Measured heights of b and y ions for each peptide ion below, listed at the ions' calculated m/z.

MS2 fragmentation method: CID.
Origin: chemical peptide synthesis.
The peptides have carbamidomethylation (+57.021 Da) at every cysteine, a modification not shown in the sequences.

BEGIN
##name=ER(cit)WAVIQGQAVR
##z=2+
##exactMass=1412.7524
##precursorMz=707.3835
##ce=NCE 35
mass/charge;Int.;ion
274.187;110;y2+
287.135;40;b2+
329.685;20;y6++
345.224;210;y3+
378.706;10;b6++
386.227;10;y7++
435.761;10;y8++
442.735;40;b7++
471.246;10;b8++
473.283;200;y4+
530.305;729;y5+
535.275;30;b9++
544.251;130;b4+
564.320;100;y10++
620.328;20;b11++
643.320;250;b5+
658.363;749;y6+
756.404;130;b6+
771.447;999;y7+
870.516;410;y8+
884.462;120;b7+
941.484;350;b8+
1069.542;70;b9+
1127.632;420;y10+
1140.580;70;b10+
1239.648;120;b11+
1284.717;10;y11+
END

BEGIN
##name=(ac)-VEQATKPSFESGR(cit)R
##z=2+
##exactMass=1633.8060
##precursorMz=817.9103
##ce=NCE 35
mass/charge;Int.;ion
271.129;10;b2+
399.187;40;b3+
470.225;90;b4+
476.258;20;y4+
571.272;70;b5+
605.300;10;y5+
618.820;20;y11++
652.312;10;b12++
682.849;20;y12++
730.854;10;b13++
747.371;40;y13++
752.369;10;y6+
796.420;999;b7+
936.453;380;y8+
1064.548;50;y9+
1159.563;20;b10+
1165.596;60;y10+
1236.633;20;y11+
END

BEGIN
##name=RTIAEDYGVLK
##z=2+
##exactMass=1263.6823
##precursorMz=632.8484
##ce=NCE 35
mass/charge;Int.;ion
260.197;120;y2+
359.265;20;y3+
416.287;30;y4+
442.277;10;b4+
453.719;40;b8++
503.254;10;b9++
571.320;70;b5+
579.350;859;y5+
686.347;999;b6+
694.377;50;y6+
849.410;40;b7+
894.457;20;y8+
906.432;230;b8+
1005.500;609;b9+
1007.541;30;y9+
1108.589;50;y10+
1118.584;340;b10+
END

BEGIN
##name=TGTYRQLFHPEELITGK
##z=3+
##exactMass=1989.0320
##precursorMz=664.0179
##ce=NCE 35
mass/charge;Int.;ion
204.134;30;y2+
305.182;100;y3+
410.719;20;b7++
418.266;30;y4+
443.748;430;y8++
484.253;20;b8++
512.277;130;y9++
531.350;120;y5+
552.783;549;b9++
579.289;20;b5+
601.309;30;b10++
642.353;90;y11++
707.347;20;b6+
730.352;230;b12++
784.433;10;y13++
786.894;500;b13++
789.435;80;y7+
820.431;100;b7+
843.436;300;b14++
865.965;20;y14++
886.488;999;y8+
893.960;130;b15++
916.489;40;y15++
922.471;180;b16++
944.999;20;y16++
967.500;500;b8+
1023.547;60;y9+
1104.558;320;b9+
1170.615;10;y10+
END

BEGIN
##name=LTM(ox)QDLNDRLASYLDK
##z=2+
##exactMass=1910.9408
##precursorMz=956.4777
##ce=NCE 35
mass/charge;Int.;ion
362.174;20;b3+
375.224;200;y3+
490.233;40;b4+
538.287;250;y4+
540.788;90;y9++
552.261;20;b9++
597.809;10;y10++
605.260;200;b5+
608.803;30;b10++
625.319;480;y5+
644.322;20;b11++
654.351;190;y11++
687.838;90;b12++
696.356;210;y6+
711.865;50;y12++
718.344;80;b6+
769.369;110;b13++
775.894;50;y13++
809.440;180;y7+
825.911;40;b14++
832.387;70;b7+
849.412;350;y14++
883.425;569;b15++
899.936;110;y15++
947.414;999;b8+
965.541;539;y8+
1080.568;290;y9+
1103.515;100;b9+
1194.611;160;y10+
1216.599;170;b10+
1287.636;519;b11+
1307.695;549;y11+
1374.668;210;b12+
1422.722;110;y12+
1537.732;220;b13+
1550.781;50;y13+
1650.816;230;b14+
1765.843;190;b15+
END

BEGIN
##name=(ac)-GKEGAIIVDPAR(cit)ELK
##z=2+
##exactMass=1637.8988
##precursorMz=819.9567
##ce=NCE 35
mass/charge;Int.;ion
260.197;30;y2+
357.177;90;b3+
389.239;110;y3+
405.740;10;b8++
414.198;40;b4+
463.253;10;b9++
485.235;30;b5+
521.301;10;y9++
546.325;20;y4+
547.298;30;b11++
598.320;310;b6+
613.361;20;y11++
617.362;10;y5+
641.872;30;y12++
690.362;70;b13++
711.404;410;b7+
714.414;949;y6+
746.904;20;b14++
770.441;70;y14++
810.472;849;b8+
829.441;120;y7+
925.499;999;b9+
928.510;370;y8+
1022.552;10;b10+
1041.594;599;y9+
1093.589;40;b11+
1154.678;260;y10+
1225.715;30;y11+
1250.674;50;b12+
1282.737;130;y12+
1379.717;30;b13+
1492.801;50;b14+
END

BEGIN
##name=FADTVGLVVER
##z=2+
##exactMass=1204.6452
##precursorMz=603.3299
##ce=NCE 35
mass/charge;Int.;ion
175.119;20;y1+
219.113;50;b2+
304.162;70;y2+
334.140;110;b3+
386.240;10;y7++
403.230;230;y3+
435.187;90;b4+
494.277;40;y9++
502.298;300;y4+
529.796;40;y10++
534.256;410;b5+
591.277;180;b6+
615.382;120;y5+
672.404;999;y6+
704.361;190;b7+
771.472;160;y7+
803.430;150;b8+
872.520;80;y8+
902.498;80;b9+
987.547;190;y9+
1031.541;40;b10+
1058.584;20;y10+
END

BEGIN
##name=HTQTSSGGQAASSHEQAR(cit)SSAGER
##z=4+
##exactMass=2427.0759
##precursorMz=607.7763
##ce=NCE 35
mass/charge;Int.;ion
175.119;70;y1+
239.114;20;b2+
255.128;30;y7+++
260.130;70;y5++
303.646;50;y6++
304.162;30;y2+
321.646;20;b6++
361.183;380;y3+
367.172;50;b3+
378.667;160;b8++
382.188;100;y7++
410.194;20;y11+++
417.707;40;y8++
432.220;260;y4+
442.696;400;b9++
446.532;30;b14+++
468.220;20;b4+
478.215;999;b10++
491.894;90;y14+++
513.734;490;b11++
515.573;100;y15+++
519.252;519;y5+
532.233;60;b16+++
546.257;70;y10++
555.252;350;b5+
555.912;150;b17+++
557.250;380;b12++
558.259;140;y16+++
577.266;190;y17+++
596.274;589;y18+++
600.766;420;b13++
625.284;200;y19+++
637.284;679;b19+++
642.284;340;b6+
654.295;370;y20+++
658.303;230;y12++
666.295;20;b20+++
689.974;40;b21+++
699.306;70;b7+
701.819;899;y13++
708.981;50;b22+++
730.664;70;y22+++
737.337;879;y14++
751.995;90;b23+++
756.327;50;b8+
763.369;150;y7+
764.346;60;y23+++
772.856;659;y15++
797.846;450;b16++
833.364;470;b17++
834.406;190;y8+
836.885;40;y16++
884.386;170;b9+
911.907;70;b18++
955.423;40;b10+
962.465;20;y9+
1026.460;50;b11+
END

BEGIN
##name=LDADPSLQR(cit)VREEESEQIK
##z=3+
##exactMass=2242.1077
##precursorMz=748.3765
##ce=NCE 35
mass/charge;Int.;ion
229.118;50;b2+
300.155;30;b3+
415.182;180;b4+
574.283;70;y9++
599.267;10;b6+
604.330;50;y5+
623.817;60;y10++
626.836;10;b11++
691.357;10;b12++
702.360;50;y11++
712.351;40;b7+
733.373;20;y6+
766.389;50;y12++
820.400;10;b14++
822.931;50;y13++
840.410;20;b8+
866.447;70;y14++
914.974;999;y15++
972.487;280;y16++
991.458;10;y8+
1008.006;559;y17++
1049.008;20;b18++
1065.519;150;y18++
1096.563;20;b10+
END

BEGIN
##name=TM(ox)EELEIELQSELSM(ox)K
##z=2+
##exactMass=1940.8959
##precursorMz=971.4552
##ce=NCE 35
mass/charge;Int.;ion
294.148;40;y2+
381.180;100;y3+
476.244;60;y8++
494.264;210;y4+
507.176;220;b4+
540.766;40;y9++
597.308;180;y10++
620.260;330;b5+
623.307;280;y5+
710.339;529;y6+
718.371;70;y12++
749.302;430;b6+
782.892;230;y13++
838.398;290;y7+
847.414;260;y14++
862.386;559;b7+
920.931;290;y15++
951.482;999;y8+
991.429;290;b8+
1080.524;879;y9+
1104.513;430;b9+
1193.608;659;y10+
1232.572;330;b10+
1319.604;190;b11+
1322.651;699;y11+
1435.735;420;y12+
1448.646;120;b12+
1561.730;639;b13+
1564.777;100;y13+
1648.762;40;b14+
1693.820;130;y14+
1795.798;120;b15+
END

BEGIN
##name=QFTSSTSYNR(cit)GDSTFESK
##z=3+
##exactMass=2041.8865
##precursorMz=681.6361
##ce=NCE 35
mass/charge;Int.;ion
234.145;120;y2+
255.632;10;y4++
276.134;40;b2+
363.187;100;y3+
377.182;30;b3+
435.696;50;y8++
464.214;20;b4+
510.256;170;y4+
514.238;130;y9++
551.246;70;b5+
571.260;240;y10++
587.262;170;b10++
611.304;170;y5+
615.773;90;b11++
652.294;340;b6+
673.286;170;b12++
696.307;100;y12++
698.336;270;y6+
716.802;40;b13++
739.326;130;b7+
746.831;80;y13++
767.326;30;b14++
790.347;120;y14++
813.362;180;y7+
833.863;70;y15++
840.860;40;b15++
870.384;999;y8+
884.387;210;y16++
902.389;130;b8+
905.382;170;b16++
948.898;40;b17++
957.921;30;y17++
1016.432;100;b9+
1027.469;70;y9+
1141.512;60;y10+
1173.517;20;b10+
END

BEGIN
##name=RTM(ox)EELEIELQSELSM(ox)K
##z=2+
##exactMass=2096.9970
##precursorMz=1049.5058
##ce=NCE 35
mass/charge;Int.;ion
294.148;20;y2+
381.180;210;y3+
405.191;30;b3+
476.244;40;y8++
494.264;290;y4+
509.747;40;b8++
534.234;130;b4+
540.766;30;y9++
574.269;110;b9++
623.307;110;y5+
630.811;90;b10++
661.829;10;y11++
663.277;260;b5+
694.840;130;b11++
710.339;390;y6+
718.371;20;y12++
738.356;90;b12++
776.361;190;b6+
782.892;10;y13++
802.877;120;b13++
838.398;210;y7+
859.419;70;b14++
902.935;70;b15++
905.403;629;b7+
920.931;50;y15++
951.482;609;y8+
971.455;40;y16++
976.453;569;b16++
1080.524;400;y9+
1147.530;999;b9+
1193.608;390;y10+
1260.614;629;b10+
1322.651;110;y11+
1388.673;879;b11+
1435.735;180;y12+
1475.705;240;b12+
1564.777;130;y13+
1604.747;599;b13+
1693.820;30;y14+
1717.831;599;b14+
1804.863;250;b15+
1840.855;20;y15+
1941.903;20;y16+
1951.899;50;b16+
END

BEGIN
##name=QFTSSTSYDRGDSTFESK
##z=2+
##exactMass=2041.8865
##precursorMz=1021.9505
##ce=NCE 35
mass/charge;Int.;ion
363.187;70;y3+
510.256;110;y4+
611.304;110;y5+
652.294;20;b6+
696.307;20;y12++
698.336;999;y6+
716.802;10;b13++
746.831;30;y13++
790.347;70;y14++
813.362;50;y7+
833.863;100;y15++
840.860;10;b15++
870.384;170;y8+
884.387;240;y16++
902.389;30;b8+
905.382;50;b16++
948.898;280;b17++
957.921;180;y17++
1017.416;10;b9+
1026.485;410;y9+
1141.512;160;y10+
1173.517;50;b10+
1230.539;60;b11+
1304.575;80;y11+
1345.566;659;b12+
1391.607;160;y12+
1432.598;60;b13+
1492.655;100;y13+
1533.645;60;b14+
1579.687;50;y14+
1666.719;70;y15+
1680.714;90;b15+
1767.767;80;y16+
1809.756;270;b16+
1896.788;30;b17+
1914.835;20;y17+
END